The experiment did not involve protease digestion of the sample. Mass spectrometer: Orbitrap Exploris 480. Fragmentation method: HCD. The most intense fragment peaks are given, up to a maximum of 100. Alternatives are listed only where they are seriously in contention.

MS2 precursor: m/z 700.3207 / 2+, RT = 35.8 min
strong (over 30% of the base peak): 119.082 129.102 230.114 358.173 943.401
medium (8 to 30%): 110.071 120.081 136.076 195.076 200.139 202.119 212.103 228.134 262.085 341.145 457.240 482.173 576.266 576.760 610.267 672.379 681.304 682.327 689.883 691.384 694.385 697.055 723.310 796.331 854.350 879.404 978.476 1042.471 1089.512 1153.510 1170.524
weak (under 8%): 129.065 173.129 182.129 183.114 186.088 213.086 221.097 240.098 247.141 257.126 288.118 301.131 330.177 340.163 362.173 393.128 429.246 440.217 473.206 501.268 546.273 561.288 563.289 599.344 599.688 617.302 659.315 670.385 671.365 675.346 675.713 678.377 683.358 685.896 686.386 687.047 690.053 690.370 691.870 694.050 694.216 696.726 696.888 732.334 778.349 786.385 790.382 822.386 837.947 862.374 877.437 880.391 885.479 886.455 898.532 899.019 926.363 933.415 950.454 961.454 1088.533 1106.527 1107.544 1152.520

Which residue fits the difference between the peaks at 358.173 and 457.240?
The observed gap, 99.067, agrees with the residue mass of valine (V), 99.068.

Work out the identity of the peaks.
mz,ion
221.097,y2 +MA
482.173,y4 +NM[Oxidation]
610.267,y5 +K
681.304,y6 +A
796.331,y7 +D
943.401,y8 +F
1042.471,y9 +V
1170.524,y10 +Q
230.114,b2 +TQ
358.173,b3 +Q
457.240,b4 +V
790.382,b7 +FDA
546.273,y5-CH4SO
732.334,y7-CH4SO
879.404,y8-CH4SO
978.476,y9-CH4SO
1106.527,y10-CH4SO
1152.520,y10-H2O
1153.510,y10-NH3
576.760,y10-H2O^2+
212.103,b2-H2O
213.086,b2-NH3
340.163,b3-H2O
341.145,b3-NH3
440.217,b4-NH3
202.119,a2
330.177,a3
429.246,a4
200.139,AK internal
228.134,QV internal
257.126,QQ internal
262.085,NM[Oxidation] internal
362.173,VFD internal
393.128,NM[Oxidation]M internal
120.081,immonium F

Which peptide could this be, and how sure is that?
TQQVFDAKNM[Oxidation]MA (confidence 95%)

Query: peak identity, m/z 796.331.
Peak at m/z 796.331, assigned y7: the last 7 residues (DAKNMMA), charge 1+.